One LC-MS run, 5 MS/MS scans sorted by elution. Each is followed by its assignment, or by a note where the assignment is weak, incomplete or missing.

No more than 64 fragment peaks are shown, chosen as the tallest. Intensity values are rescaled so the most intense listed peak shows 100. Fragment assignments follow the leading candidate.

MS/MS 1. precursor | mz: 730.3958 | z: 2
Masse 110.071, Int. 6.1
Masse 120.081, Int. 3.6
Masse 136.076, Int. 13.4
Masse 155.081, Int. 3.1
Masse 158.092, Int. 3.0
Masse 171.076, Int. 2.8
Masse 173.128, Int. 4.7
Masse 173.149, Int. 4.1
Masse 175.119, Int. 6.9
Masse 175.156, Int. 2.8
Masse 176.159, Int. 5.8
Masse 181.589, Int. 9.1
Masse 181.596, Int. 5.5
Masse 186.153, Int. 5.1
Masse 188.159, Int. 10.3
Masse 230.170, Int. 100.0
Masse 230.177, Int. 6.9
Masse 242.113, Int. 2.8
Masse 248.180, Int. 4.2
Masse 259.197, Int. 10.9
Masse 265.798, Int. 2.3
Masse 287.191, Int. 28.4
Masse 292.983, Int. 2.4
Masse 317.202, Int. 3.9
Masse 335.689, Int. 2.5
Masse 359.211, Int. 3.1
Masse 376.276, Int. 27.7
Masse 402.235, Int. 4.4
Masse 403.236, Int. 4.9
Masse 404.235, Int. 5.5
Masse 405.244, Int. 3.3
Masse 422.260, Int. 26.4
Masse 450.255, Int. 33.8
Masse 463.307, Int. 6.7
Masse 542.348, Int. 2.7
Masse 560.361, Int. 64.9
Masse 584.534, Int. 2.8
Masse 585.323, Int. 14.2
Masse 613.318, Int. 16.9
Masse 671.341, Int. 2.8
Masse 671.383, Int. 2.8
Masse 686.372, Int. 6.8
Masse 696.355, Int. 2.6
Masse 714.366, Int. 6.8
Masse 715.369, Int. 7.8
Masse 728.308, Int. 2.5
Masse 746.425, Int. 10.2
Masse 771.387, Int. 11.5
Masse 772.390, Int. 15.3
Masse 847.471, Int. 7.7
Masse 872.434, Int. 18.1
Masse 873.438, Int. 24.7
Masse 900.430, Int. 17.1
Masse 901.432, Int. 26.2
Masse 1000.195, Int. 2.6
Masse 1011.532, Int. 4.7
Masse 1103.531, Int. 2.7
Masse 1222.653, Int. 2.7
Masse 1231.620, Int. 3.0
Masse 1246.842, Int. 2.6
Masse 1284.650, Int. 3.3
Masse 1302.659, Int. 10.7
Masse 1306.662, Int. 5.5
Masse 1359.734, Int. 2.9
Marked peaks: immonium Y at 136.076, tag ion at 230.170, a_1 at 259.197, b_1 at 287.191, y_1 at 376.276, a_2 at 422.260, b_2 at 450.255, y_2 at 463.307, y_3-H2O at 542.348, y_3 at 560.361, a_3 at 585.323, b_3 at 613.318, a_4 at 686.372, b_4-H2O at 696.355, b_4 at 714.366, y_5 at 746.425, b_5 at 771.387, y_6 at 847.471, a_6 at 872.434, b_6 at 900.430
Top candidate: [TMT6plex]-GYYTGEPSK[TMT6plex], 99%
Formula: C61[13C]8H104N12[15N]2O20 | Protein match: Glutathione S-transferase 3, mitochondrial (MGST3, A0A8D0ITP4) | Residues: 103-111 | Neutral mass: 1458.777 Da | Residues whose order the peaks leave open: none

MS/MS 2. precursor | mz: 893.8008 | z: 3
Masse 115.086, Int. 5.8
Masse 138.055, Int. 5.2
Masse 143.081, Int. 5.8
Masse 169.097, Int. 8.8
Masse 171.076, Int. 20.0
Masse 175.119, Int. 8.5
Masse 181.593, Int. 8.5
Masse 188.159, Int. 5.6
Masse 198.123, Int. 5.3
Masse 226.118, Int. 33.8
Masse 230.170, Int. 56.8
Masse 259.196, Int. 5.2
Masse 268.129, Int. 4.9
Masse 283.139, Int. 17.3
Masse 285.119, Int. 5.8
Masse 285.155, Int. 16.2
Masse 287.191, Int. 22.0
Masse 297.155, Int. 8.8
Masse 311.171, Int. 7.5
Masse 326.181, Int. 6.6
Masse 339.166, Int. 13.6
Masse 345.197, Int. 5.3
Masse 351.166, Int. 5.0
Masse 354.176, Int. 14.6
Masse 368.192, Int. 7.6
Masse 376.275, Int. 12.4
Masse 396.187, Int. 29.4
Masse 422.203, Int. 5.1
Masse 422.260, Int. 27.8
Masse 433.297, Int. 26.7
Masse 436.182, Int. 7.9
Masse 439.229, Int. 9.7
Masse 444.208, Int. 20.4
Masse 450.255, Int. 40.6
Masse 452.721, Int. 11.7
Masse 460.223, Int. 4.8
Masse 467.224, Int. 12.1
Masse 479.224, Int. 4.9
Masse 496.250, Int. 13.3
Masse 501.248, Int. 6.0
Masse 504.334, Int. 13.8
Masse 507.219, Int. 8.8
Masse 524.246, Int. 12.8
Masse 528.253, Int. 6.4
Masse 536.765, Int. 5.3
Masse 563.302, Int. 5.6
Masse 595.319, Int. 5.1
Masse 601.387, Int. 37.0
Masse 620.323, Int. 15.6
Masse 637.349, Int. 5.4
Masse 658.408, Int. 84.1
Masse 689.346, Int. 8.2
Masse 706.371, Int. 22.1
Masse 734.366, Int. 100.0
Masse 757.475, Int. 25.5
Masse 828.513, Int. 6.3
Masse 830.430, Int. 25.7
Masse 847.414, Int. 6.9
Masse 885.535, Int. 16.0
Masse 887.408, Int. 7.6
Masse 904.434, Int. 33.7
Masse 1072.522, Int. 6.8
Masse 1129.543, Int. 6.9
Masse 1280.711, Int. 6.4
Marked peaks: AA-CO internal at 115.086, AA internal at 143.081, PA internal at 169.097, P[Oxidation]G internal at 171.076, PQ-CO internal at 198.123, PQ internal at 226.118, tag ion at 230.170, a_1 at 259.196, P[Oxidation]GP internal at 268.129, GPQ internal at 283.139, P[Oxidation]GN internal at 285.119, GAVG internal at 285.155, b_1 at 287.191, PAGA internal at 297.155, P[Oxidation]GPA internal at 339.166, PQGA internal at 354.176, PAGAA internal at 368.192, y_1 at 376.275, P[Oxidation]GPQ internal at 396.187, a_2 at 422.260, y_2 at 433.297, b_2 at 450.255, P[Oxidation]GPAGA internal at 467.224, y_3 at 504.334, P[Oxidation]GPQGA internal at 524.246, b_3 at 563.302, y_4 at 601.387, b_4 at 620.323, y_5 at 658.408, a_5 at 706.371, b_5 at 734.366, y_6 at 757.475, y_7 at 828.513, b_6 at 847.414, y_8 at 885.535, b_7-NH3 at 887.408, b_7 at 904.434, b_9 at 1072.522, b_10 at 1129.543, y_12 at 1280.711
Top candidate: [TMT6plex]-GYP[Oxidation]GNP[Oxidation]GPAGAAGAP[Oxidation]GPQGAVGPAGK[TMT6plex], 70%; alternatively anything else, 30%
Neutral mass: 2678.381 Da

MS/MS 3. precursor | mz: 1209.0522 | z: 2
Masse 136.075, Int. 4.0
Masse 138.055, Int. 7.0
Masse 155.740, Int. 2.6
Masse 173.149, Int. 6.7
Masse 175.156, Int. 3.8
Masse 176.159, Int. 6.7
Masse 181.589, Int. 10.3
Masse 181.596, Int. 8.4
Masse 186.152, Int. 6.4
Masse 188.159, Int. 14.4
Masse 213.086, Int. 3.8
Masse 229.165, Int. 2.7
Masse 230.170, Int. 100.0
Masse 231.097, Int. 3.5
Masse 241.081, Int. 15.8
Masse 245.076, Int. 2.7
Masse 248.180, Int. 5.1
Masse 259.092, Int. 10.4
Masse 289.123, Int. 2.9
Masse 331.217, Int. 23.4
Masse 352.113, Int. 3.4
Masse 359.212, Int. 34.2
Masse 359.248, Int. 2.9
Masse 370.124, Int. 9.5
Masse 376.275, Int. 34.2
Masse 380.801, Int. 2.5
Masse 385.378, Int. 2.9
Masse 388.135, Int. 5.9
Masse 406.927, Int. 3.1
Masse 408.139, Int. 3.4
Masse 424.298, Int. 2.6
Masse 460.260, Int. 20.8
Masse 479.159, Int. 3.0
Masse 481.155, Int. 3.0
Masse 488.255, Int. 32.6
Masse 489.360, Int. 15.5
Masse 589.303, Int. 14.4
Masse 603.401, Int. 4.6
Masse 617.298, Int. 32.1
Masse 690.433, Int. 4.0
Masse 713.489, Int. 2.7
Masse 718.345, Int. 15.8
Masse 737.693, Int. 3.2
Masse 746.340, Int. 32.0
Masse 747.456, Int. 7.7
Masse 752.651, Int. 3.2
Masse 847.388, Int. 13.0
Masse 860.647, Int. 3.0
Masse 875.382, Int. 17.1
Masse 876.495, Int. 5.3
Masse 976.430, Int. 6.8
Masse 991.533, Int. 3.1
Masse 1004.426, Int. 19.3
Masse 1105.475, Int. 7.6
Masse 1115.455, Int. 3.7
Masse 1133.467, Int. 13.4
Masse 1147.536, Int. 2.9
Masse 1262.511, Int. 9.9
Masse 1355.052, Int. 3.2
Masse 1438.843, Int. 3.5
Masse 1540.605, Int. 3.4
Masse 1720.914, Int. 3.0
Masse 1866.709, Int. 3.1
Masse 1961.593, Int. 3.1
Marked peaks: immonium Y at 136.075, tag ion at 230.170, EE-CO internal at 231.097, EE-H2O internal at 241.081, DE internal at 245.076, EE internal at 259.092, a_1 at 331.217, b_1 at 359.212, y_1-NH3 at 359.248, EEE-H2O internal at 370.124, y_1 at 376.275, EEE internal at 388.135, EYD internal at 408.139, a_2 at 460.260, b_2 at 488.255, y_2 at 489.360, a_3 at 589.303, y_3 at 603.401, b_3 at 617.298, y_4 at 690.433, a_4 at 718.345, b_4 at 746.340, y_5 at 747.456, a_5 at 847.388, b_5 at 875.382, y_6 at 876.495, a_6 at 976.430, y_7 at 991.533, b_6 at 1004.426, a_7 at 1105.475, b_7-H2O at 1115.455, b_7 at 1133.467, b_8 at 1262.511, b_10 at 1540.605
Top candidate: [TMT6plex]-EEEEEEEEYDEGSNLK[TMT6plex] at M+1, 99%
Formula: C95[13C]8H156N20[15N]2O44 | Protein match: Malectin (MLEC, A0A0B8S049) | Residues: 228-243 | Neutral mass: 2416.090 Da (M+1 peak) | Residues whose order the peaks leave open: none

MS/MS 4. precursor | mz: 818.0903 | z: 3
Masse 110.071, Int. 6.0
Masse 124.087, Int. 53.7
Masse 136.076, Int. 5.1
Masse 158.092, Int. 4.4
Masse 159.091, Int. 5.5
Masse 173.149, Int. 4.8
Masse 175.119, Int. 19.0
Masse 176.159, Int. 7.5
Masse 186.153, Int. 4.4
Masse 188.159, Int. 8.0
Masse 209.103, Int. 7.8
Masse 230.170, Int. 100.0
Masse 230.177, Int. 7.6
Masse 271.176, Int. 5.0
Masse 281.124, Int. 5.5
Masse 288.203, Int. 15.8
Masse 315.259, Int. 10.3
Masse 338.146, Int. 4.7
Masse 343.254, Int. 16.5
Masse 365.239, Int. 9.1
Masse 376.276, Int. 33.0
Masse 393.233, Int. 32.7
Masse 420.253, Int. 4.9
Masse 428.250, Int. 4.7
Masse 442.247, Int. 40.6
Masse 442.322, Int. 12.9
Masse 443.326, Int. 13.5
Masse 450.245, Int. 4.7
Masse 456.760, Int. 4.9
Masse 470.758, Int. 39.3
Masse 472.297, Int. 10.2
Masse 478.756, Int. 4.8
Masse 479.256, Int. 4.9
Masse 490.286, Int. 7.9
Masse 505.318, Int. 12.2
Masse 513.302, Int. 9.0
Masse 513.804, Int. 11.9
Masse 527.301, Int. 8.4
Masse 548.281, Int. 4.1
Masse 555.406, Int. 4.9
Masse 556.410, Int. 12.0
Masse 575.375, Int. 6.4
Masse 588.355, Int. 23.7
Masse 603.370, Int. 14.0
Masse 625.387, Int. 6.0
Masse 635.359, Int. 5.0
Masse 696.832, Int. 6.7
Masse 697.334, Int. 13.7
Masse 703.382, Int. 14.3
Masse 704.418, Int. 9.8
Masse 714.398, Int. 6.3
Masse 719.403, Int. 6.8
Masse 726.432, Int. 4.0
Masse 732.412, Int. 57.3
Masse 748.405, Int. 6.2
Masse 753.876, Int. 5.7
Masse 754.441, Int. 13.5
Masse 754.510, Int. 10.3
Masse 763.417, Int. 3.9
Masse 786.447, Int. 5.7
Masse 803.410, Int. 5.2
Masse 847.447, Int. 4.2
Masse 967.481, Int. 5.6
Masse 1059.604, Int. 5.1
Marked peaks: immonium Y at 136.076, y_1-NH3 at 158.092, y_1 at 175.119, tag ion at 230.170, y_2-NH3 at 271.176, y_2 at 288.203, a_1 at 315.259, b_1 at 343.254, b_2 at 472.297, b_3 at 635.359, b_9(2+) at 696.832, b_9(2+) M+1 at 697.334, b_4 at 763.417, y_7 at 847.447, b_14(2+) at 967.481, y_9 at 1059.604
Top candidate: [TMT6plex]-IEYQEDRNDLVISETELR at M+1, 85%; alternatively anything else, 15%
Formula: C102[13C]4H172N27[15N]O38 | Neutral mass: 2451.249 Da (M+1 peak) | Residues whose order the peaks leave open: E5-D9, L10-V11, I12-E14, T15-E16

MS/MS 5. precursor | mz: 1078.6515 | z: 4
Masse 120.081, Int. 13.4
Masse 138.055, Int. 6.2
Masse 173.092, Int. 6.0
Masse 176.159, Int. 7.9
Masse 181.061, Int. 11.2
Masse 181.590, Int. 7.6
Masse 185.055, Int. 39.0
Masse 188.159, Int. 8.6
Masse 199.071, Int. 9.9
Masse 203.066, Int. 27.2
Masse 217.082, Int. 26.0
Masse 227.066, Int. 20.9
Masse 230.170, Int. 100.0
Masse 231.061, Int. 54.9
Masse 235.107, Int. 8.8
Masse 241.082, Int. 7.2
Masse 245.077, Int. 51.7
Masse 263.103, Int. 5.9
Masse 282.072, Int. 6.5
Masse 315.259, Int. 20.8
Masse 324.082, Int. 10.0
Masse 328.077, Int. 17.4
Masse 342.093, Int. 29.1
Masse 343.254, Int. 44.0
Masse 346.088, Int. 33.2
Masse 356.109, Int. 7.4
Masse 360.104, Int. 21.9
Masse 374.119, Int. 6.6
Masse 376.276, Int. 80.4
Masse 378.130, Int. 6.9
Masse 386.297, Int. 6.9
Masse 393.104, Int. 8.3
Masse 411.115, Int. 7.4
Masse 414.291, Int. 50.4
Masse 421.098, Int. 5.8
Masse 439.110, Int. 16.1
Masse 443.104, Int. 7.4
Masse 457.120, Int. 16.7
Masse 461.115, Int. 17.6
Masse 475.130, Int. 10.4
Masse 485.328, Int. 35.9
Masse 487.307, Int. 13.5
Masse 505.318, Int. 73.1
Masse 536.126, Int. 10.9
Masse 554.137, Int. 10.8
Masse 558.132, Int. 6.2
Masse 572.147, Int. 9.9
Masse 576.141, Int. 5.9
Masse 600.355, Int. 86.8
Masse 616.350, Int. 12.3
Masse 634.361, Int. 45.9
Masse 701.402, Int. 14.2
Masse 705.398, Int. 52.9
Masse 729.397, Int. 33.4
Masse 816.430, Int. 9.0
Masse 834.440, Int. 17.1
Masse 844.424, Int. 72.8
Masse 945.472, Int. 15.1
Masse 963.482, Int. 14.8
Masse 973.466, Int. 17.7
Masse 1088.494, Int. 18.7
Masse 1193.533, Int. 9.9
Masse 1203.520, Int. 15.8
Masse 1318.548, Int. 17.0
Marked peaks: immonium F at 120.081, DD-CO internal at 203.066, DE-CO internal at 217.082, DE-H2O internal at 227.066, tag ion at 230.170, DD internal at 231.061, DF-CO internal at 235.107, DE internal at 245.077, DF internal at 263.103, a_1 at 315.259, DED-H2O internal at 342.093, b_1 at 343.254, DDD internal at 346.088, EDE-H2O internal at 356.109, DED internal at 360.104, EDE internal at 374.119, y_1 at 376.276, DDF internal at 378.130, a_2 at 386.297, b_2 at 414.291, DDDD internal at 461.115, DEDD internal at 475.130, b_3 at 485.328, y_2-H2O at 487.307, y_2 at 505.318, b_4 at 600.355, y_3-H2O at 616.350, y_3 at 634.361, a_5 at 701.402, y_4 at 705.398, b_5 at 729.397, y_5-H2O at 816.430, y_5 at 834.440, b_6 at 844.424, y_6-H2O at 945.472, y_6 at 963.482, b_7 at 973.466, b_8 at 1088.494, y_8 at 1193.533, b_9 at 1203.520, b_10 at 1318.548
Top candidate: [TMT6plex]-LAADEDEDDDEDEDDDDEDDDDDDFDDEEAEEK[TMT6plex] at M+1, 99%
Formula: C163[13C]8H242N36[15N]2O92 | Neutral mass: 4310.577 Da (M+1 peak) | Residues whose order the peaks leave open: E11-F25

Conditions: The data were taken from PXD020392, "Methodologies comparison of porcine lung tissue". The sample derives from Sus scrofa domesticus. Lung proteins extracted by boiling in SDS/NP-40 lysis buffer, BCA and in-gel quantitation, TMT 11-plex labelling, peptide fractionation, Orbitrap LC-MS with MS2, SPS-MS3 or RTS-MS3 acquisition. Sample details: material: lung tissue; tmt mix: control and hydrogen sulfide inhalation lung samples; fraction: fraction 4. Protease for the digest: trypsin. The fragmentation method was HCD, and the measurements were made on Orbitrap Fusion Lumos.